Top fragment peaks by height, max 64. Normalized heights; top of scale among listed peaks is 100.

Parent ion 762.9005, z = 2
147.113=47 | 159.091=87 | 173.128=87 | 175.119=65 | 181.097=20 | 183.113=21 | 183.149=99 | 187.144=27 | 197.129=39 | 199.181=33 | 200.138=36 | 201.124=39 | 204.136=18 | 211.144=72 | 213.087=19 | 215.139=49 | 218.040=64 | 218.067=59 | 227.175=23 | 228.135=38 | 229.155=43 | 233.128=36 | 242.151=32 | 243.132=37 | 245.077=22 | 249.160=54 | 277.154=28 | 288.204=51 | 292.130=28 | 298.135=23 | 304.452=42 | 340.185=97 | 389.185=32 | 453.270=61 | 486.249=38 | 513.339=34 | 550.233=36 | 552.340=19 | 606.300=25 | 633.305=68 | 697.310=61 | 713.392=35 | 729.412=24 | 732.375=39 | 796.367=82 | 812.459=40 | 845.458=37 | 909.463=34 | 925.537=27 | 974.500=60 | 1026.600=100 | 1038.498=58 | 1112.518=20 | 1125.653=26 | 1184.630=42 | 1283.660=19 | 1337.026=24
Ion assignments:
* 175.12 = y1
* 550.23 = y5
* 697.31 = y6
* 796.37 = y7
* 909.46 = y8
* 1038.50 = y9
* 277.15 = b2
* 729.41 = b6
* 633.31 = y6-CH4SO
* 732.38 = y7-CH4SO
* 845.46 = y8-CH4SO
* 974.50 = y9-CH4SO
* 249.16 = a2
Rank 1: LYPLEIVFGM[Oxidation]NGR
Est. probability: 99%
Modifications: oxidation on M10
Precursor error: +3.8 ppm
Bonds covered: 7 of 12
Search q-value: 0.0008
Protein: Exosome complex component RRP40 (EXOSC3, Q9NQT5)
Position in protein: 224-236
Species: Homo sapiens
Precursor neutral mass: 1523.786 Da
Residues whose order the peaks leave open: L1-Y2, P3-L4, G9-G12

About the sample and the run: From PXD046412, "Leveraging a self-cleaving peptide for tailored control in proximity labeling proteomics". Sample species: Homo sapiens. Recorded for this sample: material: cells; extract: streptavidin pull-down of biotinylated proteins. The peptides come from proteins digested with trypsin. Run on Q Exactive HF. Multiply charged fragments may be listed at their singly charged m/z, since the data were charge-deconvoluted.